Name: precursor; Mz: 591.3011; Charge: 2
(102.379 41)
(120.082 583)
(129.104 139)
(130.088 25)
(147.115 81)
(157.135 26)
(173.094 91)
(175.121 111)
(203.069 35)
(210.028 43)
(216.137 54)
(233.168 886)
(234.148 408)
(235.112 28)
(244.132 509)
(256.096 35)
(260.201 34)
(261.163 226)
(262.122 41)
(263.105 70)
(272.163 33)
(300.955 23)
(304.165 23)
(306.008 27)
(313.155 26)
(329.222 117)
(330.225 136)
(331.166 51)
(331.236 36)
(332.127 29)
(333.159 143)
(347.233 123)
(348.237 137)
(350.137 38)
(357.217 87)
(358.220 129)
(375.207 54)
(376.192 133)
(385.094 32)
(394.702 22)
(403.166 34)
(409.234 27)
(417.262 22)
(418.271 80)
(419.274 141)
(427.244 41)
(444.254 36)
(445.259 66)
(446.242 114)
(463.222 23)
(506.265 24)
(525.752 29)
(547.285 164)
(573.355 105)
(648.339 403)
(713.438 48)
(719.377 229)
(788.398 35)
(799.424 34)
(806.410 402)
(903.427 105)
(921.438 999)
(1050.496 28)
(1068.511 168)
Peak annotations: y1 +R 175.121 | y2 +E 304.165 | y3 +A 375.207 | y4 +A 446.242 | y5 +T 547.285 | y6 +T 648.339 | y7 +A 719.377 | y8 +S 806.410 | y9 +D 921.438 | y10 +F 1068.511 | b2 +LF 261.163 | b3 +D 376.192 | b4 +S 463.222 | y8-H2O 788.398 | y8-H2O²⁺ 394.702 | y9-H2O 903.427 | y10-H2O 1050.496 | y10-H2O²⁺ 525.752 | a2 233.168 | internal-AT 173.094 | internal-DS 203.069 | internal-FD-CO 235.112 | internal-TAA 244.132 | internal-FD 263.105 | internal-FDS-H2O 332.127 | internal-FDS 350.137 | F immonium 120.082
Best hit: LFDSATTAAER
Probability: 99%
Modifications: none
Molecular formula: C50H80N14O19
Monoisotopic mass: 1180.5724 Da
Order not fixed by the main ion series: none

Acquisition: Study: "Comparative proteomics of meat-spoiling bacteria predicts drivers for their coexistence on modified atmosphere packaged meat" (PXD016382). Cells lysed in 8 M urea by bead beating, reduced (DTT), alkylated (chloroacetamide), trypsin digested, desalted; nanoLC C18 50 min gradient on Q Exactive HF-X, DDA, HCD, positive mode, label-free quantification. Sample conditions: material: bacterial cells; medium: meat simulation medium; time: exponential growth phase. Proteolysis: trypsin. How were the spectra acquired? On Q Exactive HF-X, using HCD.